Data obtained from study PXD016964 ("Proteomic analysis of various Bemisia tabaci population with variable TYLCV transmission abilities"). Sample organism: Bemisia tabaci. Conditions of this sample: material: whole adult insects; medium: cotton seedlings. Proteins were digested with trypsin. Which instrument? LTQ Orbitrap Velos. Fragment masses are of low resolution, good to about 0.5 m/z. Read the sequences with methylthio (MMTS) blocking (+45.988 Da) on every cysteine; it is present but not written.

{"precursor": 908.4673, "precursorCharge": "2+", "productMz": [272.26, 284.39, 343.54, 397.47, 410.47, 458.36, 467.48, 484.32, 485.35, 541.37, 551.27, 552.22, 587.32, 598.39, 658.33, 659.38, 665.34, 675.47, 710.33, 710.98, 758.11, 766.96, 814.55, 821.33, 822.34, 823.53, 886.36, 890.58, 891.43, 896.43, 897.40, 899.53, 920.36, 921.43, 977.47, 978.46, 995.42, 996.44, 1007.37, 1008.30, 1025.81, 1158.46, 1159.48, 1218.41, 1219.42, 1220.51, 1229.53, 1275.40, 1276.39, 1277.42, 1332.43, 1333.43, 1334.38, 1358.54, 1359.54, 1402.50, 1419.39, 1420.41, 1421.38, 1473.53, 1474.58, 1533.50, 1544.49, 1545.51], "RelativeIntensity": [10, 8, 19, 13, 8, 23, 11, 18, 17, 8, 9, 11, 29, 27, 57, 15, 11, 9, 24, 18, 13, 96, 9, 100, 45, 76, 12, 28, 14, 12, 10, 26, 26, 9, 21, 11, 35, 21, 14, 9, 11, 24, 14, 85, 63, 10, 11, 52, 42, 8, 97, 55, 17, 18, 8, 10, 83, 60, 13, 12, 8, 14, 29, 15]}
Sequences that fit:
1. AVIISGGPNSVYAEDAPR: 0.99
Chemical formula: C79H126N22O27
Calculated monoisotopic mass: 1814.9163 Da
Mass error: +2.1 ppm
Explained intensity: 82%
Cleavages seen: 14 of 17
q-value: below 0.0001
Protein: GMP synthase (glutamine-hydrolyzing) (BEMITA_LOCUS7668, A0A9P0ACC2)
Measured neutral mass: 1814.920 Da
Identified fragments:
y2	272.26
y4	458.36
b5	484.32
b6	541.37
y5	587.32
b7	598.39
y6	658.33
y6 iso1	659.38
y14^2	710.33
y15^2	766.96
y7	821.33
y7 iso1	822.34
y16^2	823.53
b10	896.43
p-18^2	899.53
y8	920.36
y8 iso1	921.43
b11-18	977.47
b11	995.42
b11 iso1	996.44
y9	1007.37
y9 iso1	1008.30
b12	1158.46
b12 iso1	1159.48
y11	1218.41
y11 iso1	1219.42
b13	1229.53
y12	1275.40
y12 iso1	1276.39
y13	1332.43
y13 iso1	1333.43
b14	1358.54
b14 iso1	1359.54
y14-17	1402.50
y14	1419.39
y14 iso1	1420.41
b15	1473.53
b15 iso1	1474.58
b16	1544.49
b16 iso1	1545.51